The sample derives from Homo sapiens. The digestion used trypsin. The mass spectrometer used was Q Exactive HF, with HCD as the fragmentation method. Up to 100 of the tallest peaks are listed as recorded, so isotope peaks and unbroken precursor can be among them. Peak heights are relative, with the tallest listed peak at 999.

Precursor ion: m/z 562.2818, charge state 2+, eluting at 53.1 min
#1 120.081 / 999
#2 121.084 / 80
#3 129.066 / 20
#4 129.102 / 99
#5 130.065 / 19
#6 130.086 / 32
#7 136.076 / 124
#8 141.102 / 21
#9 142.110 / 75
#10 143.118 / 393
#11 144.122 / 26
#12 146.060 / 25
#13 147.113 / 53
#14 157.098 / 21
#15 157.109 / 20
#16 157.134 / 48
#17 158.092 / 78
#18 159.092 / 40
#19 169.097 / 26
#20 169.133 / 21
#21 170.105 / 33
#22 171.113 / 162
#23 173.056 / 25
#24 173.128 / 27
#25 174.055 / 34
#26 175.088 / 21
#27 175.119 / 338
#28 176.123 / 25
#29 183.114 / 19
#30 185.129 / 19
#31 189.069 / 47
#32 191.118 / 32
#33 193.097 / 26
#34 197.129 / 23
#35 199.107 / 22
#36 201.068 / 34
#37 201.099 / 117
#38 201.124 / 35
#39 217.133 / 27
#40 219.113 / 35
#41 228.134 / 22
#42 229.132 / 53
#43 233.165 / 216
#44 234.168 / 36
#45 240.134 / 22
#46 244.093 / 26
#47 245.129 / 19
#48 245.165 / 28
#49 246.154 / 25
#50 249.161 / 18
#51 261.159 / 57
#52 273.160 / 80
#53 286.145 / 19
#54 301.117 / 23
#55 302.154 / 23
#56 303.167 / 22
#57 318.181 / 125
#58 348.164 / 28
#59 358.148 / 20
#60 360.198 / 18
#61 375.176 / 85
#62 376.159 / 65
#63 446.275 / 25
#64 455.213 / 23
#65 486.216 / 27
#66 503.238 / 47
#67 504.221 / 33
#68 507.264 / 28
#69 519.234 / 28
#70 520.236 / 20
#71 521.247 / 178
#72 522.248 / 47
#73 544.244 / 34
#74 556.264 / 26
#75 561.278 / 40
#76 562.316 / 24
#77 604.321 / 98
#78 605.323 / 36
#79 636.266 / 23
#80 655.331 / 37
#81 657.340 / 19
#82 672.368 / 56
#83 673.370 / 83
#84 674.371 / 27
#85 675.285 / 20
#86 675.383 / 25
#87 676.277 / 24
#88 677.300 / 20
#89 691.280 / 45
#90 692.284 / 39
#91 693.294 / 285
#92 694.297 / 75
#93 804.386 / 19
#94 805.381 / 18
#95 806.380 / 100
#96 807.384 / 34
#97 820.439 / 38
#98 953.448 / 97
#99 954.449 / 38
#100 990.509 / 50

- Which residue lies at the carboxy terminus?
  Arginine (R).

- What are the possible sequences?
  GIFLGDQW(diox)R
Estimated confidence: fairly confident
Close rivals: none

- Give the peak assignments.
  175.12: y1
521.25: y3
693.29: y5
806.38: y6
953.45: y7
171.11: b2
318.18: b3
157.11: y1-H2O
158.09: y1-NH3
375.18: y2-H2O
376.16: y2-NH3
503.24: y3-H2O
504.22: y3-NH3
675.29: y5-H2O
143.12: a2
173.06: internal GD
233.17: internal IF-CO
244.09: internal DQ
261.16: internal IF
301.12: internal GDQ
120.08: Imm-F
159.09: Imm-W
121.08: Imm-F iso1
144.12: a2 iso1
176.12: y1 iso1
234.17: internal IF-CO iso1
522.25: y3 iso1
694.30: y5 iso1
807.38: y6 iso1
954.45: y7 iso1

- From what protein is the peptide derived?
  Pumilio homolog 1 (PUM1, Q14671), residues 165 to 173.